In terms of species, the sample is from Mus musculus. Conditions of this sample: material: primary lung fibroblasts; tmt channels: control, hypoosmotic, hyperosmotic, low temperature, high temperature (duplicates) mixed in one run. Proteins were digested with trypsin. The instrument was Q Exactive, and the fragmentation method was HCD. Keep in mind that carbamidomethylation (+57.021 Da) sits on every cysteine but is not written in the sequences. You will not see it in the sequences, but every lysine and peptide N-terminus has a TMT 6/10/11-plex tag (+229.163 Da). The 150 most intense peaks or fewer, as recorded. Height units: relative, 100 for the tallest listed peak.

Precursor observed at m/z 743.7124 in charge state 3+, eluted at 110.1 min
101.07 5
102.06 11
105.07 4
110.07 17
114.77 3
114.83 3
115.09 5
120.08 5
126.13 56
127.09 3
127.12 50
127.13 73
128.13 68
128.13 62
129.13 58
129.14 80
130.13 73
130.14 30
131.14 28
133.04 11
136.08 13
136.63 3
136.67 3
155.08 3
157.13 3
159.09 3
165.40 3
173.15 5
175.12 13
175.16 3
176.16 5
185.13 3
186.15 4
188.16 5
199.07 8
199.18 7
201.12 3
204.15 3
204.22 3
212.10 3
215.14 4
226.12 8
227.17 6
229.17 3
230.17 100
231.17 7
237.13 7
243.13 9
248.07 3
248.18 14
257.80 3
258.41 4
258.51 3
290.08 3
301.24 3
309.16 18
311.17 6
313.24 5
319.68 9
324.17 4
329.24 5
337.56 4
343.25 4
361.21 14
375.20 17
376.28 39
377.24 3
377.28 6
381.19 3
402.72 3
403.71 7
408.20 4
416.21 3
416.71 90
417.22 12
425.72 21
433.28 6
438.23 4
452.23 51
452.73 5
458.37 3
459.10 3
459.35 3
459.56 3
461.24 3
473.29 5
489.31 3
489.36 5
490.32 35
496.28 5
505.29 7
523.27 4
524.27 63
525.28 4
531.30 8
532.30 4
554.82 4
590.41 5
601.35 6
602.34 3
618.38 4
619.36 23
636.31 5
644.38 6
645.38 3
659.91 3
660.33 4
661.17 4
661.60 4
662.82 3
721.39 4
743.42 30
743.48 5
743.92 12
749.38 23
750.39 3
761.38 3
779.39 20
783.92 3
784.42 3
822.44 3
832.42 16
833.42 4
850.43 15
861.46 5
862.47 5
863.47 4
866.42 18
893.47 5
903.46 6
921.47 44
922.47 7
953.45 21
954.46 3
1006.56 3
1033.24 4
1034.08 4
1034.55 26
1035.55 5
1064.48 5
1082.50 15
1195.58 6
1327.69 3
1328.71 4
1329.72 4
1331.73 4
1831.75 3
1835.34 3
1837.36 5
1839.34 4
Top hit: MYPQTALLESSCENK - confident, 99%
Molecular formula: C90[13C]8H159N21[15N]2O31S2; Calculated monoisotopic mass: 2228.1223 Da; Error: -3.1 ppm; Intensity explained: 64%; Backbone bonds with an ion: 13 of 14; Measured neutral mass: 2228.115 Da
Peak labels: 101.07 = immonium Q; 102.06 = immonium E; 126.13 = tag reporter; 127.12 = tag reporter; 127.13 = tag reporter; 128.13 = tag reporter; 128.13 = tag reporter; 129.13 = tag reporter; 129.14 = tag reporter; 130.13 = tag reporter; 130.14 = tag reporter; 131.14 = tag reporter; 133.04 = immonium C(cam); 136.08 = immonium Y; 230.17 = cleaved tag; 231.17 = cleaved tag M+1; 361.21 = b1; 376.28 = y1; 377.28 = y1 M+1; 381.19 = y4-H2O^2; 473.29 = y2-NH3; 490.32 = y2; 496.28 = a2; 524.27 = b2; 525.28 = b2 M+1; 601.35 = y3-H2O; 602.34 = y3-NH3; 619.36 = y3; 721.39 = a4; 749.38 = b4; 750.39 = b4 M+1; 761.38 = y4-H2O; 779.39 = y4; 822.44 = a5; 832.42 = b5-H2O; 833.42 = b5-H2O M+1; 850.43 = b5; 866.42 = y5; 893.47 = a6; 903.46 = b6-H2O; 921.47 = b6; 922.47 = b6 M+1; 953.45 = y6; 954.46 = y6 M+1; 1006.56 = a7; 1034.55 = b7; 1035.55 = b7 M+1; 1064.48 = y7-H2O; 1082.50 = y7; 1195.58 = y8